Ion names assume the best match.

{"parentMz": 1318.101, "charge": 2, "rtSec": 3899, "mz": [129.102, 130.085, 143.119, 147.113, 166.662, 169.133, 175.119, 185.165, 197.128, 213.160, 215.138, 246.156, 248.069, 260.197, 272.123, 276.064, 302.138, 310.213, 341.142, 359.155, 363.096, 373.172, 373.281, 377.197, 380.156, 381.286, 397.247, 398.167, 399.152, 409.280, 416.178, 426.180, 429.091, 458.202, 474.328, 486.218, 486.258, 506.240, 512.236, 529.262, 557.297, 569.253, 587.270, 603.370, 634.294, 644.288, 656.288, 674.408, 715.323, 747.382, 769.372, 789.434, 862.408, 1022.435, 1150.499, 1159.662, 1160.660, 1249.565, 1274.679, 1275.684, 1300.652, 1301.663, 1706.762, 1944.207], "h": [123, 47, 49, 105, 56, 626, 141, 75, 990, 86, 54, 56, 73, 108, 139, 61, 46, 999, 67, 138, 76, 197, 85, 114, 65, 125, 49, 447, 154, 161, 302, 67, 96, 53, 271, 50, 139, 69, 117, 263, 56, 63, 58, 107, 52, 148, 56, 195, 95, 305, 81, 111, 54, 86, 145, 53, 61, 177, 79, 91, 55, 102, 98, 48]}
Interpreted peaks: 310.213 [b3], 197.128 [b2], 169.133 [a2], 747.382 [y6], 1249.565 [y10], 409.280 [b4], 1150.499 [y9], 175.119 [y1], 381.286 [a4], 377.197 [y3], 1706.762 [y14], 213.160 [int VL], 1022.435 [y8], 363.096 [int SC[+57.0215]D], 185.165 [int VL-CO], 248.069 [int SC[+57.0215]], 506.240 [y4], 276.064 [int C[+57.0215]D], 246.156 [y2], 862.408 [y7], 634.294 [y5], 486.218 [int DLQE]
Leading candidate: PVLVSC[+57.0215]DSAPC[+57.0215]TVVQC[+57.0215]DLQEMAR - very high, 99%
PTMs: carbamidomethylation on C6, carbamidomethylation on C11 and carbamidomethylation on C16
From protein: Integrin alpha-IIb (ITGA2B, P08514)
Location: 906-928

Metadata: Species sampled: Homo sapiens. Conditions of this sample: clinical group: histologically normal; time: adult; material: platelets; extract: basic reversed-phase peptide fractionation; method: basic reversed-phase fractionation, LTQ Orbitrap Velos; fraction: 06. The fragmentation method was HCD.